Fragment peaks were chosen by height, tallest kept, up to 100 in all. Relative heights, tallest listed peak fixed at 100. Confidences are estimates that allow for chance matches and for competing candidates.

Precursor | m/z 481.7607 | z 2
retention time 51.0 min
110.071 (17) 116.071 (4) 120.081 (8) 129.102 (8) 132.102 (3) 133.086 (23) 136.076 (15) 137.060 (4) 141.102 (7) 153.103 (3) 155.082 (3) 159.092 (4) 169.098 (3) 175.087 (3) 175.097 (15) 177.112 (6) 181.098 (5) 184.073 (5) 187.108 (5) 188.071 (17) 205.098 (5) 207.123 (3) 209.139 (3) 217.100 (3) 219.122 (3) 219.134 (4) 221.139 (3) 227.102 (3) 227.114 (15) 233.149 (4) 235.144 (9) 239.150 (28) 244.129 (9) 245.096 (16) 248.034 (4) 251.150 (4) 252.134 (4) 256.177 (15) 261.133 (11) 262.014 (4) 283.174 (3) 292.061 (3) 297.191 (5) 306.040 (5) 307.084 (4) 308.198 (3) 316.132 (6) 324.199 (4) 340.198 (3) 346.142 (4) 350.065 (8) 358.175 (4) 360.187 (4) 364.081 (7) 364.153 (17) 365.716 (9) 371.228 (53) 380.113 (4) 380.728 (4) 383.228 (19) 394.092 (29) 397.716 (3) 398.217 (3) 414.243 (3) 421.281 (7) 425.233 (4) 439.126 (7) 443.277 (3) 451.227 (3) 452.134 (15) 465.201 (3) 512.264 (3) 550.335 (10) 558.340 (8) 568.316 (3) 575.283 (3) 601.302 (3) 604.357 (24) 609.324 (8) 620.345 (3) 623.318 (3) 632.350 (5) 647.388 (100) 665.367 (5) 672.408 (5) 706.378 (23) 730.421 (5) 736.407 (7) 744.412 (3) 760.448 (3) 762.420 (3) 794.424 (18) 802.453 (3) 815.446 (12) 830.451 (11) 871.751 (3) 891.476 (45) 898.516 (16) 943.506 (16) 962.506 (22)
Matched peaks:
y2: 227.114
y3: 340.198
y5: 550.335
y6: 647.388
y6^2: 324.199
y7: 794.424
y7^2: 397.716
y8: 891.476
b2: 169.098
b3: 316.132
b6: 623.318
b7: 736.407
y7-CH4SO: 730.421
y7-CH4SO^2: 365.716
b3-CH4SO: 252.134
b7-CH4SO: 672.408
a2: 141.102
internal PPI: 308.198
internal PPII: 421.281
internal PPIIH: 558.340
internal PM[+15.9949]PPII: 665.367
immonium H: 110.071
Assignment: APM[+15.9949]PPIIHA
Certainty: 99%
PTMs: oxidation on M3; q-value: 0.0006; Neutral mass: 961.507 Da; Order not fixed by the main ion series: P5-I6, H8-A9

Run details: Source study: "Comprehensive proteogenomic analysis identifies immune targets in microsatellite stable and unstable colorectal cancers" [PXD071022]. Derived from Homo sapiens. Sample details: material: primary tumor tissue (colon); clinical group: colorectal adenocarcinoma; extract: HLA class I peptides (W6/32 immunoprecipitation). These peptides were analyzed without prior protease digestion. MS/MS acquired on Orbitrap Ascend.